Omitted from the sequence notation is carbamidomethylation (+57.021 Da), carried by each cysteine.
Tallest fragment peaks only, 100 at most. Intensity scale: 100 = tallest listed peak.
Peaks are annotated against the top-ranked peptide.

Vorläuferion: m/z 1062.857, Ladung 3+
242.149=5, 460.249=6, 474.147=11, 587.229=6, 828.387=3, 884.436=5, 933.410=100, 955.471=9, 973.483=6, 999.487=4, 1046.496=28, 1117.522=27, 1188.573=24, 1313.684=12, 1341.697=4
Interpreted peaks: 242.149 = int(LQ) | 460.249 = y4 | 884.436 = b9-H2O | 933.410 = y8 | 955.471 = b10-H2O | 973.483 = b10 | 1046.496 = y9 | 1117.522 = y10 | 1188.573 = y11 | 1313.684 = b13
Peptide call: TATLDESLAALQVIADDGDVAALPTCDVADR, 60%
Observed mass: 3185.549 Da

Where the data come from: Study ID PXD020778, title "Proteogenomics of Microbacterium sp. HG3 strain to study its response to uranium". Sample species: Microbacterium sp. Recorded for this sample: strain: HG3. Cleavage enzyme: trypsin. Acquired on Q Exactive HF.